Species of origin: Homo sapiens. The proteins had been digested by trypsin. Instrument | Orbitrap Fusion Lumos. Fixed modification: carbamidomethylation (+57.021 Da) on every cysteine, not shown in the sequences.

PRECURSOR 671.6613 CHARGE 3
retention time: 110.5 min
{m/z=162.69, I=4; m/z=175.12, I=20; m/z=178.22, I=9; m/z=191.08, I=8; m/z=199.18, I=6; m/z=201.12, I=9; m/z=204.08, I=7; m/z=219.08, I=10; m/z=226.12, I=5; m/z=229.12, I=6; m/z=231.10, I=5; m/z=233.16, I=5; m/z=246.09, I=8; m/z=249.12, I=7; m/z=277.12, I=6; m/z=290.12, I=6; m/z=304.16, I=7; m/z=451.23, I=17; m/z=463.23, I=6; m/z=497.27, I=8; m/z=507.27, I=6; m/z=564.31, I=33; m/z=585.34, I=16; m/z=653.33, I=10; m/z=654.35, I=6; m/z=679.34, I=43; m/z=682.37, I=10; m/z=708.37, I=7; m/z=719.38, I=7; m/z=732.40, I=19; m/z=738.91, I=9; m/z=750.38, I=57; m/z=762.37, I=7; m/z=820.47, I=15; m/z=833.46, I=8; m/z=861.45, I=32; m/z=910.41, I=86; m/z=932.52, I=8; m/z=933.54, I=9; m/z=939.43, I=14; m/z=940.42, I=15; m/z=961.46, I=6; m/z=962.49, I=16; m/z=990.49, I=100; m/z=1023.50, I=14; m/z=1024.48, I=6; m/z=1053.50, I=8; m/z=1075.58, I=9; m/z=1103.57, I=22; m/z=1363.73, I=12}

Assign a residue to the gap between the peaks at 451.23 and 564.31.
gap=113.08; residue=leucine or isoleucine (L/I); residue mass=113.08

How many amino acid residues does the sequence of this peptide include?
Number of residues: 16.

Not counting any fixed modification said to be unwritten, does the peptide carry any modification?
No, nothing to report.

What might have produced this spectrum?
VTRVEFEELCADLFER
Conf.: confident, 99%

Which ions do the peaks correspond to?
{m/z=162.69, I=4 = unknown; m/z=175.12, I=20 = y1; m/z=178.22, I=9 = unknown; m/z=191.08, I=8 = unknown; m/z=199.18, I=6 = unknown; m/z=201.12, I=9 = b2; m/z=204.08, I=7 = unknown; m/z=219.08, I=10 = unknown; m/z=226.12, I=5 = y3²⁺; m/z=229.12, I=6 = int(VE); m/z=231.10, I=5 = unknown; m/z=233.16, I=5 = unknown; m/z=246.09, I=8 = unknown; m/z=249.12, I=7 = int(EF-CO); m/z=277.12, I=6 = int(EF); m/z=290.12, I=6 = unknown; m/z=304.16, I=7 = y2; m/z=451.23, I=17 = y3; m/z=463.23, I=6 = unknown; m/z=497.27, I=8 = unknown; m/z=507.27, I=6 = unknown; m/z=564.31, I=33 = y4; m/z=585.34, I=16 = b5; m/z=653.33, I=10 = unknown; m/z=654.35, I=6 = unknown; m/z=679.34, I=43 = y5; m/z=682.37, I=10 = unknown; m/z=708.37, I=7 = unknown; m/z=719.38, I=7 = unknown; m/z=732.40, I=19 = b6; m/z=738.91, I=9 = unknown; m/z=750.38, I=57 = y6; m/z=762.37, I=7 = unknown; m/z=820.47, I=15 = unknown; m/z=833.46, I=8 = unknown; m/z=861.45, I=32 = b7; m/z=910.41, I=86 = y7; m/z=932.52, I=8 = unknown; m/z=933.54, I=9 = unknown; m/z=939.43, I=14 = unknown; m/z=940.42, I=15 = unknown; m/z=961.46, I=6 = unknown; m/z=962.49, I=16 = a8; m/z=990.49, I=100 = b8; m/z=1023.50, I=14 = y8; m/z=1024.48, I=6 = unknown; m/z=1053.50, I=8 = unknown; m/z=1075.58, I=9 = a9; m/z=1103.57, I=22 = b9; m/z=1363.73, I=12 = unknown}

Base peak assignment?
Ion: b8. m/z: 990.49. Corresponds to the first 8 residues (VTRVEFEE), charge 1+.

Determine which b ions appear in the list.
b2, b5, b6, b7, b8 and b9.

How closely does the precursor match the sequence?
Error -2.6 ppm vs. calculated m/z 671.6631.